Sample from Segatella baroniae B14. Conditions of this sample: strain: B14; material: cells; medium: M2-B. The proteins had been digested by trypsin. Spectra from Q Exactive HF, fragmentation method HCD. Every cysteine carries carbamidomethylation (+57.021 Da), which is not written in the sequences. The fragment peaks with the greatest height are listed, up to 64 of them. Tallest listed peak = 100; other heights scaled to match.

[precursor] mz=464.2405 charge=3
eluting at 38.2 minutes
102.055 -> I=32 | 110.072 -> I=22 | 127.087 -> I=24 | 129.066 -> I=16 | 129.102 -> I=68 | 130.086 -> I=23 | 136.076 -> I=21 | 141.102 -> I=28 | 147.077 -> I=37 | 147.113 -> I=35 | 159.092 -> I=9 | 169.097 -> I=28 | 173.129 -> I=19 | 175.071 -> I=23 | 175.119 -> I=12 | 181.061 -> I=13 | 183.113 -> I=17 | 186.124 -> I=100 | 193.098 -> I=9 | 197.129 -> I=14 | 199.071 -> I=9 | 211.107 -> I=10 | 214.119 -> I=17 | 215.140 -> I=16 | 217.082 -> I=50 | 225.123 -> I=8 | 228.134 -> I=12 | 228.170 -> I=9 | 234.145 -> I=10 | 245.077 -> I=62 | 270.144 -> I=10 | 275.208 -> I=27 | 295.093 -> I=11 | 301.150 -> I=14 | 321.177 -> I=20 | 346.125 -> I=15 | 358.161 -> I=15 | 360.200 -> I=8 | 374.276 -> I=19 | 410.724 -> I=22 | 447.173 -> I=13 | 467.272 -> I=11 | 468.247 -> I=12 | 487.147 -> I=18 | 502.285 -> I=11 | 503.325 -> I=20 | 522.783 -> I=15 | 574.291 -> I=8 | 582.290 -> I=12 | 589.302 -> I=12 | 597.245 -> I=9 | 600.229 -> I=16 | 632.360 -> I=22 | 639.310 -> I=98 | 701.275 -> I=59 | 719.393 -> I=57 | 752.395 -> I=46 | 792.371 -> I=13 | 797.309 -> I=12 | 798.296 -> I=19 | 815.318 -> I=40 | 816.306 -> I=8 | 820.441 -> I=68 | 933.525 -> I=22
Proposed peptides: {"NVDELTSEEVKK": "99%"}
Modified residues: none; Calculated mass: 1389.6987 Da; Precursor mass error: +0.7 ppm; Matched intensity: 39%; Cleavages seen: 8 of 11; From protein: Na(+)-translocating NADH-quinone reductase subunit A (nqrA, D8DWC1); Organism: Segatella baroniae; Order not fixed by the main ion series: N1-V2, D3-E4
Interpreted peaks:
102.055  Imm-E
129.102  y1-H2O
130.086  y1-NH3
147.113  y1
186.124  a2
214.119  b2
275.208  y2
301.150  a3
346.125  internal SEE
358.161  internal DEL
360.200  y6²⁺
374.276  y3
410.724  y7²⁺
447.173  internal TSEE
522.783  y9-H2O²⁺
589.302  y10²⁺
632.360  y5
719.393  y6
820.441  y7
933.525  y8
Apparently also in the isolation window: SSLGNFSSK, 2+, precursor 463.73. Ions: b2 175.071, y2 234.145, y3 321.177, y4 468.247, y5 582.290, y6 639.310, y7 752.395